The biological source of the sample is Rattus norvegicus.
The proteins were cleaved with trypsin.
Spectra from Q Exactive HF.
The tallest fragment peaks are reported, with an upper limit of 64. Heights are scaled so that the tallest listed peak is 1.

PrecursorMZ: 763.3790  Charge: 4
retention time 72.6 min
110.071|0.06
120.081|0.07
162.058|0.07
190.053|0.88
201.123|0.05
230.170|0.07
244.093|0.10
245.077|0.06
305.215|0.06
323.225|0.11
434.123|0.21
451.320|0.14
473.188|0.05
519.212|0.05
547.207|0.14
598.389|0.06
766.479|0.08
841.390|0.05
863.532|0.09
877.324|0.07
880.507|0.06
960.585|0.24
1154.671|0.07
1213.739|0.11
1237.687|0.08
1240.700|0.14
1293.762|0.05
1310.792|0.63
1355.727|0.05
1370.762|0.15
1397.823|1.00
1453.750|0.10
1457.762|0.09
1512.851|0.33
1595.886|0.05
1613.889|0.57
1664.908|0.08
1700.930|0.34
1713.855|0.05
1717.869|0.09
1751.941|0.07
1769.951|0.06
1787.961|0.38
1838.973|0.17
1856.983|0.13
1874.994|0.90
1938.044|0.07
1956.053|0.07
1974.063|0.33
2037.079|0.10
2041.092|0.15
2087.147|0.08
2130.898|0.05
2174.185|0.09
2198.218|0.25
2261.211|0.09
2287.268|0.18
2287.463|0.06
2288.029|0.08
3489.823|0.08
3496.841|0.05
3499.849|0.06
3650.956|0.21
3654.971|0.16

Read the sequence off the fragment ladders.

Neutral mass 3049.487 Da (precursor m/z 763.3790, 4+).

y series, C-terminal residue first, counted from water plus a proton (19.018):
y1 451.320: +432.302 = K(+304.21)
y2 598.389: +147.069 = F
y4 766.479: +168.090 = a gap, perhaps A + P
y5 863.532: +97.053 = P
y6 960.585: +97.053 = P
y8 1213.739: +253.154 = a gap, perhaps P + R
y9 1310.792: +97.053 = P
y10 1397.823: +87.031 = S
y11 1512.851: +115.028 = D
y12 1613.889: +101.038 = T
y13 1700.930: +87.041 = S
y14 1787.961: +87.031 = S
y15 1874.994: +87.033 = S
y16 1974.063: +99.069 = V
y17 2087.147: +113.084 = L/I
y18 2174.185: +87.038 = S
y19 2261.211: +87.026 = S
Remaining mass between the last y ion and MH+: 789.28 = residues left unassigned

b fragments, read from the N-terminus, starting with one proton (1.007):
b1 190.053: +189.046 = M(+15.99) with the terminal +42.01
b3 434.123: +244.070 = a gap, perhaps D + E, or M(+15.99) + P
b4 547.207: +113.084 = L/I
b 877.324: +330.117 = residues left unassigned

Between the cleavages of b 547.207 and y 2261.211, by the precursor mass: 243.08 = a gap, perhaps D + Q, or E + N, or G + W

What the steps support is [+42.0106]-M[+15.9949](244.070 Da)L(243.08 Da)SSLVSSSTDSP(253.154 Da)PP(168.090 Da)FK[+304.2071]; they leave the rest open. Read L as L or I.

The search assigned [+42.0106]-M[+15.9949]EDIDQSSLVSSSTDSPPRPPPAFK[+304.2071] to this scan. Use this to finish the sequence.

- ED: calculated 244.070, observed 244.070
- DQ: calculated 243.086, observed 243.08
- PR: calculated 253.154, observed 253.154
- PA: calculated 168.090, observed 168.090
The peptide's calculated mass is 3049.487 Da.

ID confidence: 99%
Peak identities:
1397.823 → y10
1874.994 → y15
190.053 → b1
1310.792 → y9
1613.889 → y12
1787.961 → y14
1700.930 → y13
1974.063 → y16
1512.851 → y11
960.585 → y6
434.123 → b3
547.207 → b4
451.320 → y1
1856.983 → y15-H2O
1213.739 → y8
244.093 → DQ internal
2261.211 → y19
863.532 → y5
2174.185 → y18
2087.147 → y17
766.479 → y4
120.081 → imm. F
877.324 → b7
1956.053 → y16-H2O
162.058 → a1
305.215 → intact tag
245.077 → ED internal
1769.951 → y14-H2O
598.389 → y2
473.188 → EDID internal
201.123 → SL internal
1595.886 → y12-H2O
519.212 → a4
1293.762 → y9-NH3